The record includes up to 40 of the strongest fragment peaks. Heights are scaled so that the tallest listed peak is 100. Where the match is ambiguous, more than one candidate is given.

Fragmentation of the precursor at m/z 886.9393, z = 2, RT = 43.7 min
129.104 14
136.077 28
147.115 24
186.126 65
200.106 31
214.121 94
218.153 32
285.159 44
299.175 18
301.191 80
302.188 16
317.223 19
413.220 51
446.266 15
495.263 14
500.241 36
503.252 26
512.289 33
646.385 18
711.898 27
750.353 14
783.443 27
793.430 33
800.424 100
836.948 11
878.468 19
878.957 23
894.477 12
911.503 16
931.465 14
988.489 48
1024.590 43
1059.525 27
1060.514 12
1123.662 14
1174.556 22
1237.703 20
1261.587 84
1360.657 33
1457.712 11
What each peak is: 129.104 [y(1)-H2O] | 147.115 [y(1)] | 186.126 [a(2)] | 200.106 [internal-AQ] | 214.121 [b(2)] | 285.159 [b(3)] | 299.175 [internal-VAQ] | 301.191 [y(3)] | 413.220 [b(4)] | 495.263 [b(5)-NH3] | 500.241 [internal-PSISD] | 503.252 [y(5)] | 512.289 [b(5)] | 800.424 [y(8)] | 931.465 [y(9)] | 988.489 [y(10)] | 1059.525 [y(11)] | 1174.556 [y(12)] | 1261.587 [y(13)] | 1360.657 [y(14)]
Sequence: NVAQVSDAGMPSISDPGK
Chance of being right: 99%
Alternative assignments: none in contention
Chemical formula: C73H121N21O28S; Theoretical neutral mass: 1771.8411 Da; Mass error: +13.0 ppm; Matched intensity: 68%; Backbone bonds with an ion: 12 of 17; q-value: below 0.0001; Precursor neutral mass: 1771.864 Da; Order not shown by the fragments: N1-V2, P11-I13, S14-D15, P16-G17

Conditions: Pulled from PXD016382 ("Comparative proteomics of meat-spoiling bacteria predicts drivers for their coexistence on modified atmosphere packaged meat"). Sample conditions: material: bacterial cells; medium: meat simulation medium; time: exponential growth phase. enzyme=trypsin. Spectra were recorded on Q Exactive HF-X using HCD fragmentation.